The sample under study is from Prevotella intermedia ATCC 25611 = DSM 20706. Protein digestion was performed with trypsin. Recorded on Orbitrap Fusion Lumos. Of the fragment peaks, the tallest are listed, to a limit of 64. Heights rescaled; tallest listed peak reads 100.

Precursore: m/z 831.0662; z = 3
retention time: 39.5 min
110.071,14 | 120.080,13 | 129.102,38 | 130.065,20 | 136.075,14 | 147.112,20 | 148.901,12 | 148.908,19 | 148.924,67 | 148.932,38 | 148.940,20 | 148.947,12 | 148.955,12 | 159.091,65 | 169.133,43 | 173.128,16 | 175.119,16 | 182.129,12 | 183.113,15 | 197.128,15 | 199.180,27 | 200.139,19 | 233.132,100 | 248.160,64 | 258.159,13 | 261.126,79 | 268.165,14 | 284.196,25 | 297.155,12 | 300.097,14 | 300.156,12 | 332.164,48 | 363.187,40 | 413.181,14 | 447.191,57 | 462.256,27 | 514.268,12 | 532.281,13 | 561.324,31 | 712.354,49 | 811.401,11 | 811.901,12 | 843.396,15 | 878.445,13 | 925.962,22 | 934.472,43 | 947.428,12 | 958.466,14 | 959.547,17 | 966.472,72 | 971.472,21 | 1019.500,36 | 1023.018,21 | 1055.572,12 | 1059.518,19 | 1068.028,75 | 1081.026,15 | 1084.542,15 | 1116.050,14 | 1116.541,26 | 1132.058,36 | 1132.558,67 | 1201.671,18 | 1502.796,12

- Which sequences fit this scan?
  M[+15.9949]LADLPDM[+15.9949]ANADNKGELVVVDTK
Certainty: fairly high, 90%

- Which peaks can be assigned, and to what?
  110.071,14 [?] | 120.080,13 [?] | 129.102,38 [y1-H2O] | 130.065,20 [?] | 136.075,14 [?] | 147.112,20 [y1] | 148.901,12 [?] | 148.908,19 [?] | 148.924,67 [?] | 148.932,38 [?] | 148.940,20 [?] | 148.947,12 [?] | 148.955,12 [?] | 159.091,65 [?] | 169.133,43 [?] | 173.128,16 [?] | 175.119,16 [?] | 182.129,12 [?] | 183.113,15 [?] | 197.128,15 [b2-CH4SO] | 199.180,27 [?] | 200.139,19 [?] | 233.132,100 [a2] | 248.160,64 [y2] | 258.159,13 [?] | 261.126,79 [b2] | 268.165,14 [b3-CH4SO] | 284.196,25 [?] | 297.155,12 [?] | 300.097,14 [?] | 300.156,12 [int LAD] | 332.164,48 [b3] | 363.187,40 [y3] | 413.181,14 [?] | 447.191,57 [b4] | 462.256,27 [y4] | 514.268,12 [?] | 532.281,13 [?] | 561.324,31 [y5] | 712.354,49 [?] | 811.401,11 [?] | 811.901,12 [?] | 843.396,15 [?] | 878.445,13 [?] | 925.962,22 [?] | 934.472,43 [y18-CH4SO^2] | 947.428,12 [?] | 958.466,14 [?] | 959.547,17 [y9] | 966.472,72 [y18^2] | 971.472,21 [?] | 1019.500,36 [?] | 1023.018,21 [y19^2] | 1055.572,12 [?] | 1059.518,19 [?] | 1068.028,75 [?] | 1081.026,15 [?] | 1084.542,15 [?] | 1116.050,14 [y21^2] | 1116.541,26 [?] | 1132.058,36 [?] | 1132.558,67 [?] | 1201.671,18 [y11] | 1502.796,12 [?]

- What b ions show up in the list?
  b2, b3 and b4.